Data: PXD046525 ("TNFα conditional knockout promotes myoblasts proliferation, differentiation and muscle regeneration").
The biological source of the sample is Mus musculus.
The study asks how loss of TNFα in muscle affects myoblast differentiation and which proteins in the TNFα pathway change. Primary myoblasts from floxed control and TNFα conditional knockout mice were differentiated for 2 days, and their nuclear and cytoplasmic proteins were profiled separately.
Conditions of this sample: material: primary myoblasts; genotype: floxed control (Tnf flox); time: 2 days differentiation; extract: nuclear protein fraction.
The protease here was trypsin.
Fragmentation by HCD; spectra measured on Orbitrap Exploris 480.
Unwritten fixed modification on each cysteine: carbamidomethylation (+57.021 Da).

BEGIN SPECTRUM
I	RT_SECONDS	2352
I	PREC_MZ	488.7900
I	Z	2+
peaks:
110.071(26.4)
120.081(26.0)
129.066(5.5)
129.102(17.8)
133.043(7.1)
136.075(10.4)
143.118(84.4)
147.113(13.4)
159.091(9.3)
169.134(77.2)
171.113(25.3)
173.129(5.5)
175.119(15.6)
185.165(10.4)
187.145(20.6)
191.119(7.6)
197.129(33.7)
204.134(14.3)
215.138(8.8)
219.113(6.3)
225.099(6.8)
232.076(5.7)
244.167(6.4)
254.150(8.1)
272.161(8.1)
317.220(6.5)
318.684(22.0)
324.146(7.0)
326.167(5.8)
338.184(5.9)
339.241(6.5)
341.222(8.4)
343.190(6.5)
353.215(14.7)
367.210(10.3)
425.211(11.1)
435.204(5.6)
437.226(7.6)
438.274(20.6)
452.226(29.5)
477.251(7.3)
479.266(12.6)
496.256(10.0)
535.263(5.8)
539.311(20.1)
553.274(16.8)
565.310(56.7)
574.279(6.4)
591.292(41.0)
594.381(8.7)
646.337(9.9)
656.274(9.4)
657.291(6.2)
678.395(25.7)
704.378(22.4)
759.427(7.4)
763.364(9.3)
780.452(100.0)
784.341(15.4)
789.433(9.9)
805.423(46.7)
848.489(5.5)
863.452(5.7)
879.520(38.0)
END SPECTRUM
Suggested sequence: PVWRPPPK (very strong)
Modified residues: none; Molecular formula: C48H73N13O9; Theoretical neutral mass: 975.5654 Da; Precursor error: +0.0 ppm; Intensity explained: 34%; Bonds covered: 7 of 7; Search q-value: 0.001; Protein match: SH3 domain-containing protein 19 (Sh3d19, Q91X43); Protein positions: 333-340; Organism: Mus musculus; Observed mass: 975.565 Da
Fragment assignments: 129.102 -> y1-H2O+; 147.113 -> y1+; 159.091 -> imm(W); 169.134 -> a2+; 197.129 -> b2+; 244.167 -> y2+; 318.684 -> b5++; 341.222 -> y3+; 367.210 -> b6++; 438.274 -> y4+; 539.311 -> b4+; 594.381 -> y5+; 780.452 -> y6+; 879.520 -> y7+